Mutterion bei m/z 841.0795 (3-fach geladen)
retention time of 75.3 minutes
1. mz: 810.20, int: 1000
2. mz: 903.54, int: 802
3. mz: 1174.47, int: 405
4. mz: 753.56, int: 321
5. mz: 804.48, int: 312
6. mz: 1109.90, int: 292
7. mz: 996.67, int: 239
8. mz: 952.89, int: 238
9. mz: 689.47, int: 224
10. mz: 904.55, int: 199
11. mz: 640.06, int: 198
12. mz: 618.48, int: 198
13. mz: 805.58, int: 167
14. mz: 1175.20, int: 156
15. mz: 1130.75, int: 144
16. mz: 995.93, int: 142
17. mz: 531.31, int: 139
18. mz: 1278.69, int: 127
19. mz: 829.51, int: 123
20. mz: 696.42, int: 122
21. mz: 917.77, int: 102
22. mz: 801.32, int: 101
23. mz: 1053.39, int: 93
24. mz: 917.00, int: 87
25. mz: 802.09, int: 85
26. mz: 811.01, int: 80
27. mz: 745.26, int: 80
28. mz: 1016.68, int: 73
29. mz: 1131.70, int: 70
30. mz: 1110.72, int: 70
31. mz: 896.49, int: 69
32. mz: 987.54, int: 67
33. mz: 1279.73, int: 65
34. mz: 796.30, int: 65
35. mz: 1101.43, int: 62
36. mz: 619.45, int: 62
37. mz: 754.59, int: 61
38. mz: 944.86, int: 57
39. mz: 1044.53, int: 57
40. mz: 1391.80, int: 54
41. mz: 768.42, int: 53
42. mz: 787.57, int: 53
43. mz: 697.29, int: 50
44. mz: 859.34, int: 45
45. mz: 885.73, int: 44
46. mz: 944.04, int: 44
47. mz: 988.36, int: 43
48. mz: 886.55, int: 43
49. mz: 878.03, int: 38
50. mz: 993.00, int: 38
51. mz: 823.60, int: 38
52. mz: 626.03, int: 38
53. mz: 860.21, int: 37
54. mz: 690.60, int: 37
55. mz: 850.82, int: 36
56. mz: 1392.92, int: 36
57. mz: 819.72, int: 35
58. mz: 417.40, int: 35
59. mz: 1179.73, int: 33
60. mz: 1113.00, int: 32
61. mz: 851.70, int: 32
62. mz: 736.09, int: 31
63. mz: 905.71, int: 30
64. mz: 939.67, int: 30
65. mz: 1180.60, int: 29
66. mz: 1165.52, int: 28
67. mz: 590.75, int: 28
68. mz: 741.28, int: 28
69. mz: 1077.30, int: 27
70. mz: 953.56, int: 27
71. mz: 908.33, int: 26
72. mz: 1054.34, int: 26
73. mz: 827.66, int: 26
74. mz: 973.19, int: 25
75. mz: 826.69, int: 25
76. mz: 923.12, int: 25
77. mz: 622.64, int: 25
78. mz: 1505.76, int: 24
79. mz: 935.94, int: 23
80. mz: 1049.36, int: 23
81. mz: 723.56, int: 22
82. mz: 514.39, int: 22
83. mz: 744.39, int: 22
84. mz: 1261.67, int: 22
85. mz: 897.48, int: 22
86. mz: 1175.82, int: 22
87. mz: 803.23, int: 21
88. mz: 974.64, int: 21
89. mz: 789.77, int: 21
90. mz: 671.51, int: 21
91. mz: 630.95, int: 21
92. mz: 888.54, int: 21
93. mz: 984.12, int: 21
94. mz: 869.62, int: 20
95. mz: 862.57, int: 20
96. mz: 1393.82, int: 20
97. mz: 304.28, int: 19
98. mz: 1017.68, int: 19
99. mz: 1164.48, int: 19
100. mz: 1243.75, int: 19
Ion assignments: 304.28 y2; 417.40 y3; 514.39 y4-NH3; 531.31 y4; 618.48 y5; 619.45 y5 M+1; 640.06 b11++; 689.47 y6; 690.60 y6 M+1; 696.42 b12++; 753.56 b13++; 768.42 b6; 801.32 b14-H2O++ or b14-NH3++; 804.48 y7; 805.58 y7 M+1; 810.20 b14++; 896.49 b7; 897.48 b7 M+1; 903.54 y8; 904.55 y8 M+1; 917.00 b16++; 952.89 b17++; 995.93 b18++; 1016.68 y9; 1017.68 y9 M+1; 1053.39 b19++; 1109.90 b20++; 1130.75 y10 or y20++; 1174.47 b21++; 1179.73 b10; 1180.60 b10 M+1; 1243.75 y11; 1261.67 b11-NH3; 1278.69 b11; 1279.73 b11 M+1; 1391.80 b12; 1392.92 b12 M+1; 1505.76 b13
Candidates:
- NFM(+31.99)LDDKPDAVINIVDASNIER | very likely, 85%
- anything else | long shot, 15%
Modifications: dioxidation on M3
Formula: C107H173N29O39S
Explained intensity: 68%
Cleavages seen: 14 of 21
Stretches of unproven order: N1-D6, P8-A10

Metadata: Source species: Clostridioides difficile 050-P50-2011. Sample conditions: material: cells (cytoplasmic proteome); genotype: wild type; treatment: low iron; dose: 0.2 µM iron; time: exponential growth phase; medium: Clostridium difficile minimal medium (CDMM). Digestion was done with trypsin. Data were collected with CID fragmentation on LTQ Orbitrap Elite. The fragment scans are low resolution (about ±0.5 m/z).